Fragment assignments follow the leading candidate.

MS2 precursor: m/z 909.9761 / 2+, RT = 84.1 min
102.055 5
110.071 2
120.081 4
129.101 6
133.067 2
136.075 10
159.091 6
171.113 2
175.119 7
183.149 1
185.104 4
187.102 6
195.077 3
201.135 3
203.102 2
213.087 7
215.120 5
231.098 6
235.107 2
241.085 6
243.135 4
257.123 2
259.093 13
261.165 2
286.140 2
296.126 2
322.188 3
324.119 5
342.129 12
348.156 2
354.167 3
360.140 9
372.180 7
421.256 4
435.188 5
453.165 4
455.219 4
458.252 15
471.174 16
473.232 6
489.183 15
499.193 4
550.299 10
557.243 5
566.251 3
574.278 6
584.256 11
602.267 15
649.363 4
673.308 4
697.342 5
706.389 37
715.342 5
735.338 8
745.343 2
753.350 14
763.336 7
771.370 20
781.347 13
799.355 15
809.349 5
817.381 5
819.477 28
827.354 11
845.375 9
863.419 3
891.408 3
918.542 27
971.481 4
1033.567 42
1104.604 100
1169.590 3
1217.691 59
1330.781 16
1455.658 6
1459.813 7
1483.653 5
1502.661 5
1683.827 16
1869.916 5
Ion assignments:
mz,ion
175.119,y1
322.188,y2
421.256,y3
550.299,y4
649.363,y5
706.389,y6
819.477,y7
918.542,y8
1033.567,y9
1104.604,y10
1217.691,y11
1330.781,y12
1459.813,y13
231.098,b2
360.140,b3
489.183,b4
602.267,b5
213.087,b2-H2O
342.129,b3-H2O
471.174,b4-H2O
584.256,b5-H2O
697.342,b6-H2O
102.055,a1
203.102,a2
171.113,internal LG
243.135,internal EL
259.093,internal EE
286.140,internal ADV
120.081,imm F
Plausible peptides:
1. ETEELIADVLGVEVFR (almost certain)
Modifications: none; Monoisotopic mass: 1817.9411 Da; Precursor error: -1.9 ppm; Matched intensity: 62%; Bonds covered: 14 of 15; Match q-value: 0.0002; Observed mass: 1817.938 Da

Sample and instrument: Protease: trypsin.